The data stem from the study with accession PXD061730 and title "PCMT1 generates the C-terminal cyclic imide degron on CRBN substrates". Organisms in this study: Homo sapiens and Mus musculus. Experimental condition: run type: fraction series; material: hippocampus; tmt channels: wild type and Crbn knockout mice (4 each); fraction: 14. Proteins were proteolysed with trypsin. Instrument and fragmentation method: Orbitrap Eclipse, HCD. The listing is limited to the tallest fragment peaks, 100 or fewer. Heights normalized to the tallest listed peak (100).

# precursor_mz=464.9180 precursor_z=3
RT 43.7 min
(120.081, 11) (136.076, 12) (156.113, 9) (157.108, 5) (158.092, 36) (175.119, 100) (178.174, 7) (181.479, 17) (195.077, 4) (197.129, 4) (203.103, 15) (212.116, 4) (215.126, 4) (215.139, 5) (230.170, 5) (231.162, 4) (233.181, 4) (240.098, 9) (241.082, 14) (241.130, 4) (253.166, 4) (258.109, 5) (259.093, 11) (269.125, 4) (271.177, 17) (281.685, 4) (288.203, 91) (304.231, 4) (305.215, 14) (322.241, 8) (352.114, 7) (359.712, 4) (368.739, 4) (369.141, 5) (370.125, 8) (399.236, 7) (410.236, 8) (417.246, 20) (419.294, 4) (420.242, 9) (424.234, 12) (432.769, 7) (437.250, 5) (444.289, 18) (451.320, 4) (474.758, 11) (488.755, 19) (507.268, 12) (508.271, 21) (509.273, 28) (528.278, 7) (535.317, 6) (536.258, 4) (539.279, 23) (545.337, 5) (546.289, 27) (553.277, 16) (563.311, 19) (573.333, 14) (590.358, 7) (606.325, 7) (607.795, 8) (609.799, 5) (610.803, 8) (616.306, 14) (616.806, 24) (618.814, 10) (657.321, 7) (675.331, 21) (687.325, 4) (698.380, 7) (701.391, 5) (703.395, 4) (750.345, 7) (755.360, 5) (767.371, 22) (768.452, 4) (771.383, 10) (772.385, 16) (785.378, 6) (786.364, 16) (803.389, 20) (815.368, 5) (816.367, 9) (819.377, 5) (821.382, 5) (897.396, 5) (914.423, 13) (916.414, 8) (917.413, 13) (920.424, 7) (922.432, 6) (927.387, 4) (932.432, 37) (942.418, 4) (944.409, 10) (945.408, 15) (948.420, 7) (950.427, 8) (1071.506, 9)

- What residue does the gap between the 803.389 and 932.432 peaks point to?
  Spacing 129.043 -> glutamate (E), residue mass 129.043.

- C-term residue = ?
  Arginine (R)

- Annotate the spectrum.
  y1-H2O = 157.108 | y1-NH3 = 158.092 | y1 = 175.119 | b1 2+ = 231.162 | internal EQ-H2O = 240.098 | internal EE-H2O = 241.082 | internal EQ = 258.109 | internal EE = 259.093 | y2-NH3 = 271.177 | y2 = 288.203 | whole tag = 305.215 | b3 2+ = 359.712 | y3-H2O = 399.236 | y3 = 417.246 | b4 2+ = 424.234 | b5 2+ = 488.755 | y4-H2O = 528.278 | y4 = 546.289 | b6 2+ = 553.277 | b2-NH3 = 573.333 | b2 = 590.358 | y5-H2O = 657.321 | y5 = 675.331 | b3-NH3 = 701.391 | y6-H2O = 785.378 | y6-NH3 = 786.364 | y6 = 803.389 | y7-H2O = 914.423 | y7 = 932.432

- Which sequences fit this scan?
  [TMTpro]-REQEEELR 99%

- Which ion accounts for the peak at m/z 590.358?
  m/z: 590.358 | Ion: b2 | Description: the first 2 residues (RE), charge 1+